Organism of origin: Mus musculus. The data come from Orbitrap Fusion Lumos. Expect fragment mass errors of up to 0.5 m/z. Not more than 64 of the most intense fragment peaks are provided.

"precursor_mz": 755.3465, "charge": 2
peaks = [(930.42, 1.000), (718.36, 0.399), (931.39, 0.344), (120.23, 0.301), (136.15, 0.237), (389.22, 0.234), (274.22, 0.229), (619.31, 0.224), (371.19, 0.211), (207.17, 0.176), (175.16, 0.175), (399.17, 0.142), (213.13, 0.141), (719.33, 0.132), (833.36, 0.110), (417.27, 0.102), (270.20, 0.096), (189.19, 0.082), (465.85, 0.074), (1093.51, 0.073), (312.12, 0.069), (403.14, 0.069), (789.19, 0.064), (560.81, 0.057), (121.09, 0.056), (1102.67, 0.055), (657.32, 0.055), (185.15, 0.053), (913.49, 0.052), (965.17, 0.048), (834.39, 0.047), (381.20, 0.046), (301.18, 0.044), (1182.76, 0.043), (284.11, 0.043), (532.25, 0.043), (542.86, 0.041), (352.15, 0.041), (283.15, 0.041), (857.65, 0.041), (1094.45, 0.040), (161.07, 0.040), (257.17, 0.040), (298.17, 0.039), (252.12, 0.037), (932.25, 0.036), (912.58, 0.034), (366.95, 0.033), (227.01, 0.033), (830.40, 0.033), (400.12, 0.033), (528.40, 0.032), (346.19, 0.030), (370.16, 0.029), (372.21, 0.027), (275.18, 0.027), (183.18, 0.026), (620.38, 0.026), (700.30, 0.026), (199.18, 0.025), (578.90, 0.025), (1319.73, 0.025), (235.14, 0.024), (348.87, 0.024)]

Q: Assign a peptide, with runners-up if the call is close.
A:
1. [Ammonia-loss]-QASFYPDVSEEVR	99%

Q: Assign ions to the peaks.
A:
y8 930.42
y6 718.36
y8 isotope 931.39
Imm-F 120.23
Imm-Y 136.15
a4 389.22
y2 274.22
y5 619.31
y1 175.16
b4-18 399.17
y6 isotope 719.33
y7 833.36
b4 417.27
b3 270.20
y8^2+ 465.85
y9 1093.51
y3 403.14
y8-17 913.49
y7 isotope 834.39
y4 532.25
y9 isotope 1094.45
y2-17 257.17
b3-18 252.12
b2 183.18
y5 isotope 620.38

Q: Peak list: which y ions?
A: y1, y2, y3, y4, y5, y6, y7, y8 and y9.

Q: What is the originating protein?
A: Talin-2 (Tln2, Q71LX4), residues 2133 to 2145.

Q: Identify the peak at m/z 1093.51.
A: m/z 1093.51 represents y9, namely the last 9 residues (YPDVSEEVR), charge 1+.

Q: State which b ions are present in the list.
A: b2, b3 and b4.